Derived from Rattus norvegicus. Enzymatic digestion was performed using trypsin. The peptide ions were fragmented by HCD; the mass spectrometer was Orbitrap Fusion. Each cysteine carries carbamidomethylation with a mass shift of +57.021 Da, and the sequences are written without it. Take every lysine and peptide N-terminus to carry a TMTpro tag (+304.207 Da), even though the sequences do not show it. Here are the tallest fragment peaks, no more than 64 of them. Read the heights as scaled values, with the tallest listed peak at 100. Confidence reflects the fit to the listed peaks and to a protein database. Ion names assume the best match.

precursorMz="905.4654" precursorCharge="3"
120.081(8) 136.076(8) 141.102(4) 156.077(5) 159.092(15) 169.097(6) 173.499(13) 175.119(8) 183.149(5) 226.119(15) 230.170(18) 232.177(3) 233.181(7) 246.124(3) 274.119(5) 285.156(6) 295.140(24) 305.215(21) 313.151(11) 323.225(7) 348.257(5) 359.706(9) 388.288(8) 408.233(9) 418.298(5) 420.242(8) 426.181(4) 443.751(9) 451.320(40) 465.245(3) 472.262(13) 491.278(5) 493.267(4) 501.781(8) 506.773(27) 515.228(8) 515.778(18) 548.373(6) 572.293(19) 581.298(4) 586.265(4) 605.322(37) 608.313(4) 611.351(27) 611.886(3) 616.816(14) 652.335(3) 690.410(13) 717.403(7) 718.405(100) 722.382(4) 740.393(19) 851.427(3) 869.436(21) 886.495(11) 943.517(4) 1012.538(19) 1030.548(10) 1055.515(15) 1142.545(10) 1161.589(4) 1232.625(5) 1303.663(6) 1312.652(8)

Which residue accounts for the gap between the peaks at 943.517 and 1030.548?
Gap 87.031: serine (S), residue mass 87.032.

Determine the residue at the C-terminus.
K, that is, lysine.

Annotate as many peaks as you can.
451.320 = y1 +K; 611.351 = y2 +C; 740.393 = y3 +E; 869.436 = y4 +E; 1055.515 = y5 +W; 1142.545 = y6 +S; 1312.652 = y8 +GL; 420.242 = b1 +D; 491.278 = b2 +A; 605.322 = b3 +N; 718.405 = b4 +L; 886.495 = b6 +PA; 943.517 = b7 +G; 1030.548 = b8 +S; 1161.589 = b9 +M; 1232.625 = b10 +A; 1303.663 = b11 +A; 722.382 = y3-H2O; 851.427 = y4-H2O; 1012.538 = b8-H2O; 690.410 = a4; 141.102 = internal PA-CO; 169.097 = internal PA; 226.119 = internal PAG; 246.124 = internal SW-CO; 274.119 = internal SW; 313.151 = internal PAGS; 515.228 = internal PAGSMA; 159.092 = Imm-W; 305.215 = cleaved tag

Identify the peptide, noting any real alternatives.
#1 DANLPAGSMAAVGLSWEECK 0.99